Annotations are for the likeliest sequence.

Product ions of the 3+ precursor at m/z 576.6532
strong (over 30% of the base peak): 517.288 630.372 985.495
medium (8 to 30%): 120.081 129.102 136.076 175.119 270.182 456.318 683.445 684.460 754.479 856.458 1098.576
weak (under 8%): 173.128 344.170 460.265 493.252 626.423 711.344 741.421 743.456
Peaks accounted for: 175.12 = y1 +R; 460.27 = y3 +VW; 517.29 = y4 +G; 630.37 = y5 +I; 743.46 = y6 +L; 741.42 = b7; 856.46 = b8 +D; 985.50 = b9 +E; 493.25 = b9^2; 1098.58 = b10 +L; 344.17 = y2-17; 270.18 = IGV internal
Best hit: ATLREVADELIGVWR, 99%
Modifications: none
Formula: C77H126N22O23
Monoisotopic mass: 1726.9366 Da
Bonds covered: 7 of 14
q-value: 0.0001
Protein's organism: Pseudomonas putida
Order not shown by the fragments: A1-A7, V13-W14

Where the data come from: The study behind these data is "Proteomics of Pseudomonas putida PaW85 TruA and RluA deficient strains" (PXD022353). The sample analysed here came from Pseudomonas putida KT2440. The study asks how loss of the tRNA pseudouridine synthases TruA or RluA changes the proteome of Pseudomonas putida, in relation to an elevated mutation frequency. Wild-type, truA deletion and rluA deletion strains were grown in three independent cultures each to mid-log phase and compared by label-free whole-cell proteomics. Recorded for this sample: strain: PaW85 (KT2440 isogenic); material: whole cells; genotype: rluA deletion; medium: M9 glucose + casamino acids; time: mid-log phase. The peptides result from digestion with trypsin. Spectrometer: LTQ Orbitrap XL.